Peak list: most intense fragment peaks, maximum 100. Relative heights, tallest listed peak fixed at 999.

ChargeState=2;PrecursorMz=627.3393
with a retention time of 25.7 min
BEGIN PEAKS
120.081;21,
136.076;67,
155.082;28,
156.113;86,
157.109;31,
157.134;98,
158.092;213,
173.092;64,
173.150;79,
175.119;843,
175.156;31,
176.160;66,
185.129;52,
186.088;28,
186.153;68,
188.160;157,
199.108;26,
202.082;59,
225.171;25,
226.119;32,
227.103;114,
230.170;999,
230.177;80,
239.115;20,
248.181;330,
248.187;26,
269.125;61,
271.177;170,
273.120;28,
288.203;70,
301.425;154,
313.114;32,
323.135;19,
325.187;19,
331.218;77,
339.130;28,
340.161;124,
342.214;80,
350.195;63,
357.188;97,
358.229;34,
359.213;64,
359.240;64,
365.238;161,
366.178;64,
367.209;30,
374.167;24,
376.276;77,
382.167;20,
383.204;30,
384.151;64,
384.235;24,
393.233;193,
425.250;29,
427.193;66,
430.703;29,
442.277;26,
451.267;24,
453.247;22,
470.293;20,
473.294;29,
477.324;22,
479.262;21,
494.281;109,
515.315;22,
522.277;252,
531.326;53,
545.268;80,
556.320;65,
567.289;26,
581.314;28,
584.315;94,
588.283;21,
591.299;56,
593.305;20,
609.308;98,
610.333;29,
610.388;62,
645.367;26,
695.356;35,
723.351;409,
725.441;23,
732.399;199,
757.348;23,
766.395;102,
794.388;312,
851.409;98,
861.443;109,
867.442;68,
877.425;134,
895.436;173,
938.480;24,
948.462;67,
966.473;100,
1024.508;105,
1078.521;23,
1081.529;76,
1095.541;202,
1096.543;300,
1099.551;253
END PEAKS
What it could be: {"[TMT6plex]-YESNATALR": "near certain"}
Formula: C51[13C]4H89N14[15N]O18
Calculated mass: 1252.6615 Da
Mass error: +2.1 ppm
Intensity explained: 58%
Bonds covered: 8 of 8
From protein: Mutated in colorectal cancers (Mcc, E9PWI3)
Location: 613-621
Protein's organism: Mus musculus
Observed mass: 1252.664 Da
Order not shown by the fragments: none
Matched peaks: Y immonium (136.076), int. AT-H2O (155.082), y1-H2O (157.109), int. AL-CO (157.134), y1-NH3 (158.092), int. AT (173.092), y1 (175.119), int. AL (185.129), int. NA (186.088), int. SN (202.082), cleaved tag (230.170), y2-NH3 (271.177), int. SNA (273.120), y2 (288.203), y3-NH3 (342.214), y3 (359.240), a1 (365.238), int. SNAT (374.167), b1 (393.233), y4-H2O (442.277), a2 (494.281), b2 (522.277), y5 (531.326), a3 (581.314), b3-H2O (591.299), b3 (609.308), y6 (645.367), a4 (695.356), b4 (723.351), y7 (732.399), a5 (766.395), b5 (794.388), y8 (861.443), a6 (867.442), b6-H2O (877.425), b6 (895.436), a7 (938.480), b7-H2O (948.462), b7 (966.473)

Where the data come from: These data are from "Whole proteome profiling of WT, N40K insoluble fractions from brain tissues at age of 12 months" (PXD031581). Source organism: Mus musculus. Hippocampus extracted with RIPA; insoluble pellet in 8 M urea/2% SDS, in-gel digestion, TMT labeling, basic pH RP-HPLC into 80 fractions, 2.5 h C18 nanoLC gradient, Q Exactive HF data-dependent MS/MS. Sample conditions: run type: fraction series; material: hippocampus; time: 12 months of age; extract: RIPA-insoluble fraction (8 M urea, 2% SDS); tmt mix: wild type and N40K transgenic; fraction: 30. The digestion used trypsin. Instrument = Q Exactive HF; fragmentation = HCD.